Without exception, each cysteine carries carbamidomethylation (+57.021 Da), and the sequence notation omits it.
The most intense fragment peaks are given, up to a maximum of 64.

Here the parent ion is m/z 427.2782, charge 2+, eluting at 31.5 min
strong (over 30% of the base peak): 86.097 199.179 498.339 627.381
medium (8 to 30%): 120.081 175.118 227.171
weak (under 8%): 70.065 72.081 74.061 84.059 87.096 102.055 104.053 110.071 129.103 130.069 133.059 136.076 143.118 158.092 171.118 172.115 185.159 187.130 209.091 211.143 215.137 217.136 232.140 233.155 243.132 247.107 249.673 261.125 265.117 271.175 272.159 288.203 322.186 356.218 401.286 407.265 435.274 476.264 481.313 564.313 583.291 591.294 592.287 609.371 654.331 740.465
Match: LIEPLIR (0.99)
Modifications: none; Calculated mass: 852.5433 Da; Intensity explained: 70%; Protein match: Aminopeptidase N (pepN, P04825); Location: 826-832; Taxon: Escherichia coli; Observed mass: 852.542 Da; Residues whose order the peaks leave open: none
Assigned peaks:
70.065 → immonium P
86.097 → immonium L/I
102.055 → immonium E
158.092 → y1-NH3
175.118 → y1
199.179 → a2
211.143 → internal-PL
215.137 → internal-IE-CO
243.132 → internal-IE
249.673 → y4^2
271.175 → y2-NH3
288.203 → y2
356.218 → b3
401.286 → y3
481.313 → y4-NH3
498.339 → y4
609.371 → y5-H2O
627.381 → y5
740.465 → y6

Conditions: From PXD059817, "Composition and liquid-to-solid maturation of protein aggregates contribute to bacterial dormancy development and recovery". Taxonomy: Escherichia coli. Conditions of this sample: material: cells; extract: insoluble protein aggregates (detergent-washed pellet). Digest: trypsin. Run on Q Exactive HF.